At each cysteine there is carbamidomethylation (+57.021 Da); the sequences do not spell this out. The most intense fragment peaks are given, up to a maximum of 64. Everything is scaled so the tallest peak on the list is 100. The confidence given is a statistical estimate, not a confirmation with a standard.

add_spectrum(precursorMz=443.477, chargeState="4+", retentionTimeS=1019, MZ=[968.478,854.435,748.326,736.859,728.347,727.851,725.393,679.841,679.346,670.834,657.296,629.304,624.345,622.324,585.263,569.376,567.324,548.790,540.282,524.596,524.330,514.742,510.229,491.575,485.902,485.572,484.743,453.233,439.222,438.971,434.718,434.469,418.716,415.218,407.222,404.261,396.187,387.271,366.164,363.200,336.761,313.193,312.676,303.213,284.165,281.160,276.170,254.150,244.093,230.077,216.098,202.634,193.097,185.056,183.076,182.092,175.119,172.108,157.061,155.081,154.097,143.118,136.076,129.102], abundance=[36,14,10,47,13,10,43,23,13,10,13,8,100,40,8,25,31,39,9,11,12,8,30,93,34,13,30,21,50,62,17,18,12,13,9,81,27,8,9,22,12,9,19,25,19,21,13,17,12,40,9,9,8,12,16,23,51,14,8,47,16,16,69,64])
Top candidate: QAVNN[+0.9840]FKNETGYTKR
How sure: toss-up, 55%
Not ruled out: QAVN[+0.9840]NFKNETGYTKR (toss-up, 45%)
These differ only in where the modification sits.
Protein: E3 ubiquitin-protein ligase RBBP6 (RBBP6, Q7Z6E9) | Protein positions: 317-331 | Taxon: Homo sapiens
Annotated peaks (first sequence): Imm-Y at 136.076, a2 at 172.108, y1 at 175.119, b2-18 at 182.092, b2-17 at 183.076, y3(2+) at 202.634, internal NE-28 at 216.098, internal NN[+0.9840] at 230.077, internal NE at 244.093, internal FK at 276.170, b3-18 at 281.160, y4(2+) at 284.165, y2 at 303.213, y5(2+) at 312.676, y6(2+) at 363.200, b4-17 at 396.187, y3 at 404.261, y10(3+) at 415.218, y7-18(2+) at 418.716, prec-18(4+) at 438.971, prec-17(4+) at 439.222, y8(2+) at 484.743, y12(3+) at 491.575, b5-18 at 510.229, b9-18(2+) at 514.742, y13(3+) at 524.596, y9-17(2+) at 540.282, y9(2+) at 548.790, y4 at 567.324, y10(2+) at 622.324, y5 at 624.345, b6-18 at 657.296, y11-18(2+) at 670.834, y11(2+) at 679.841, y6 at 725.393, y12-18(2+) at 727.851, y12-17(2+) at 728.347, y12(2+) at 736.859, y7 at 854.435, y8 at 968.478

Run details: organism=Homo sapiens. Sample conditions: strain: HEK293T; material: cells. Digestion enzyme: trypsin. Fragmentation type: HCD.